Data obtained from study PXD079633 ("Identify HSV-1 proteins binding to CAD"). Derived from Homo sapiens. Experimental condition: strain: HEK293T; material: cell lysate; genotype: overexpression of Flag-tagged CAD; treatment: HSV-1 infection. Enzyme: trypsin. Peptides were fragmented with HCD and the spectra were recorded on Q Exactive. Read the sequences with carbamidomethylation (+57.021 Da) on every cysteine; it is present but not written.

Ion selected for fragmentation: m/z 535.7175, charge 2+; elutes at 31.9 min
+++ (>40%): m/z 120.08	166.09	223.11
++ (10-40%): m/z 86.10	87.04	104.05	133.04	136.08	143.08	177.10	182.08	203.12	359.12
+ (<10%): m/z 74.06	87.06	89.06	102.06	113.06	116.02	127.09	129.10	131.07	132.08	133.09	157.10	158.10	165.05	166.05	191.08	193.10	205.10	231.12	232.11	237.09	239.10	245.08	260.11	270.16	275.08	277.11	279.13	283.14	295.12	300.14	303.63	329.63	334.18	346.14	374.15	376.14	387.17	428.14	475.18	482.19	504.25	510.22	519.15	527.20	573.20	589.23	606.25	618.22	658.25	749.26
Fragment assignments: 166.09 = y1 | 223.11 = y2 | 231.12 = b2 | 346.14 = b3 | 475.18 = b4 | 589.23 = b5 | 749.26 = b6 | 205.10 = y2-H2O | 203.12 = a2 | 527.20 = precursor-NH3(2+) | 129.10 = internal-VG-CO | 157.10 = internal-VG | 232.11 = internal-CV-CO | 245.08 = internal-DE | 260.11 = internal-CV | 275.08 = internal-NC | 359.12 = internal-DEN | 374.15 = internal-NCV | 519.15 = internal-DENC | 87.06 = N immonium | 102.06 = E immonium | 104.05 = M immonium | 120.08 = F immonium | 133.04 = C(cam) immonium
Sequence: MVDENCVGF
Confidence in the match: almost certain, 99%
Calculated monoisotopic mass: 1069.4209 Da
Precursor mass error: -0.4 ppm
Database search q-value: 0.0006
Residues whose order the peaks leave open: M1-V2